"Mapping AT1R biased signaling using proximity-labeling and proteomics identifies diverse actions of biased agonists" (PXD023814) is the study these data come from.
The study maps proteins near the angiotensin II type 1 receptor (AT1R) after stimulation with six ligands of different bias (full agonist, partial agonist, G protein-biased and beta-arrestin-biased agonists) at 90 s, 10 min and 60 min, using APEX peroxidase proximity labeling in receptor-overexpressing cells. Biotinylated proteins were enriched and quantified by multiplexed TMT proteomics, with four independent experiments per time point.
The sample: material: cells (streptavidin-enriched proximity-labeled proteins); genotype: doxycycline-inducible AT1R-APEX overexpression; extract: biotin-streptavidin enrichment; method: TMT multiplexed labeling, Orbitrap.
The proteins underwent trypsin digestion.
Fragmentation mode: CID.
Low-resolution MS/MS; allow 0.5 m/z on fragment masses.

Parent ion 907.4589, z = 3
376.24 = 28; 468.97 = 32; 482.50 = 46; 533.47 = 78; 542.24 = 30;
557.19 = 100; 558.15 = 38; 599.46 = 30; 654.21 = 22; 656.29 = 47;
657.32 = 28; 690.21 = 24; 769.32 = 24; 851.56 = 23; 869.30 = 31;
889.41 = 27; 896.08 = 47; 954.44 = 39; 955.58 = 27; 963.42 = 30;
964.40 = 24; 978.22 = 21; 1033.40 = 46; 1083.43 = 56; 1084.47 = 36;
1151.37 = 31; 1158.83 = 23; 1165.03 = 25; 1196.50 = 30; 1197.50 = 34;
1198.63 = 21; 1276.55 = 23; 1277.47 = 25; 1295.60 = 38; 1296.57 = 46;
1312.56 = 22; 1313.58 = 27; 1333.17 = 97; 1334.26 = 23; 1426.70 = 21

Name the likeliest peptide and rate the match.
- [TMT6plex]-DMLTYTELVLDDQGQLVHMNR	0.99

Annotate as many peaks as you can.
542.24 (b7++ or y9++) | 557.19 (y4) | 558.15 (y4 isotope) | 599.46 (y10++) | 656.29 (y5) | 690.21 (b4) | 769.32 (y6) | 954.44 (y8 or b6) | 1033.40 (b16++) | 1083.43 (b7) | 1084.47 (b7 isotope) | 1151.37 (b18++) | 1196.50 (b8) | 1197.50 (y10) | 1198.63 (y10 isotope) | 1295.60 (b9) | 1312.56 (y11)

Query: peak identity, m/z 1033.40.
Peak m/z 1033.40 -> b16++: the first 16 residues (DMLTYTELVLDDQGQL), charge 2+.